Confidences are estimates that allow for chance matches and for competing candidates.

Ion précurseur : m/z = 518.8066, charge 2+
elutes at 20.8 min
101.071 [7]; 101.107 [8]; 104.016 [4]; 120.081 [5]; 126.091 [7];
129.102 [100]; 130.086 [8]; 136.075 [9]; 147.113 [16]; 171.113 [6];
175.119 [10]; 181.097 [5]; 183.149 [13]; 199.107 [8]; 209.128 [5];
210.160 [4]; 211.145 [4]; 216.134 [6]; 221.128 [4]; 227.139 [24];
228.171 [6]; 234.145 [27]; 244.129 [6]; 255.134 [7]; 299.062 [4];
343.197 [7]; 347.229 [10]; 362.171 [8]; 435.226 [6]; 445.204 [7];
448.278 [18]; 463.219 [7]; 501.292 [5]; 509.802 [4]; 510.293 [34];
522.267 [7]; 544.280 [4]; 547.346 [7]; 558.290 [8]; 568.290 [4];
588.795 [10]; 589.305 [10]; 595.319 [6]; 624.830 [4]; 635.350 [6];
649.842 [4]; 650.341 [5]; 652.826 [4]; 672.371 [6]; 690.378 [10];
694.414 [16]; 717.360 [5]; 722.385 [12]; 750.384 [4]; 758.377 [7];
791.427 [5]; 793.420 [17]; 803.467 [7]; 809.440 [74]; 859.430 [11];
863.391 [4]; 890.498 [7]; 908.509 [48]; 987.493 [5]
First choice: KVDFVTLSK, high, 99%
Chemical formula: C48H81N11O14
Theoretical neutral mass: 1035.5964 Da
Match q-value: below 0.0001
Species: Akkermansia muciniphila
Order not shown by the fragments: none
Explained peaks: a1 = 101.107, imm F = 120.081, y1-H2O = 129.102, y1-NH3 = 130.086, y1 = 147.113, b2-H2O = 210.160, b2-NH3 = 211.145, y2-H2O = 216.134, b2 = 228.171, y2 = 234.145, b3 = 343.197, y3 = 347.229, int VDF = 362.171, y4 = 448.278, int DFVT = 463.219, precursor-H2O^2+ = 509.802, precursor-NH3^2+ = 510.293, y5 = 547.346, b6-H2O = 672.371, b6 = 690.378, y6 = 694.414, y7-H2O = 791.427, b7 = 803.467, y7 = 809.440, b8 = 890.498, y8 = 908.509

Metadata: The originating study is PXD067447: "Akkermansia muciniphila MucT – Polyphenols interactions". Species: Akkermansia muciniphila ATCC BAA-835. Sample conditions: strain: MucT (ATCC BAA-835); material: cells; medium: basal medium; treatment: vehicle control; time: 12 h. Protein digestion was performed with trypsin. Instrument used: Orbitrap Exploris 480. Fragmentation used: HCD.